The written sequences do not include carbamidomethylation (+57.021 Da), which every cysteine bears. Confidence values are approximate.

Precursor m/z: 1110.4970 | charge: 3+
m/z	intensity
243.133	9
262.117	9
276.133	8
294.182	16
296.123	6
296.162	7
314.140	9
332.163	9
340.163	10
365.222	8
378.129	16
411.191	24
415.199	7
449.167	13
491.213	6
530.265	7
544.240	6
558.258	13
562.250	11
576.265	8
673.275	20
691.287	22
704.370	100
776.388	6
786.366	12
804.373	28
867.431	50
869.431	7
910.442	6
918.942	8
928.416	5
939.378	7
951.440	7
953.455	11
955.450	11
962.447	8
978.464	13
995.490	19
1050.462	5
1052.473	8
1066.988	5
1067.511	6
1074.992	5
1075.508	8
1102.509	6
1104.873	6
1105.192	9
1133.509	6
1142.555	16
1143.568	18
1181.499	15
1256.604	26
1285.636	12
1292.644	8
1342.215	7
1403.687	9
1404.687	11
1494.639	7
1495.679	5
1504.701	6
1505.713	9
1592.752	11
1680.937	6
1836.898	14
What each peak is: 294.182 [y2] | 365.222 [y3] | 704.370 [y6] | 867.431 [y7] | 995.490 [y8] | 1142.555 [y9] | 1256.604 [y10] | 1403.687 [y11] | 1504.701 [y12] | 1074.992 [y18²⁺] | 243.133 [b2] | 576.265 [b5] | 691.287 [b6] | 804.373 [b7] | 951.440 [b8] | 1181.499 [b10] | 1494.639 [b13] | 978.464 [y8-NH3] | 953.455 [y16-NH3²⁺] | 296.162 [b3-H2O] | 411.191 [b4-H2O] | 558.258 [b5-H2O] | 673.275 [b6-H2O] | 786.366 [b7-H2O] | 262.117 [int. FN] | 276.133 [int. FQ] | 340.163 [int. PNQ] | 378.129 [int. DFD] | 449.167 [int. ADFD] | 491.213 [int. DFDI] | 1143.568 [y9 M+1] | 1404.687 [y11 M+1] | 1505.713 [y12 M+1]
Candidates, best first:
1. EIADFDIFDDPESPFSTFNFQYPNQAFK: 99%
Molecular formula: C156H209N33O49 | Calculated mass: 3328.4877 Da | Share of listed intensity explained: 70% | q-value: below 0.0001 | Order not fixed by the main ion series: E1-I2, A3-F5, P11-S13, P14-S16, P23-Q25, F27-K28

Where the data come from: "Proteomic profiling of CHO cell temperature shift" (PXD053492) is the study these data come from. This one is from Cricetulus griseus. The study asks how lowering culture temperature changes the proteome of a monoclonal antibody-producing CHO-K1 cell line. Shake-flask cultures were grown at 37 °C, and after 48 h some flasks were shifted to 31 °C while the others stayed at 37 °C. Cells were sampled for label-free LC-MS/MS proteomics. Digestion protease: trypsin. The spectra come from Orbitrap Eclipse, and fragmentation was by HCD.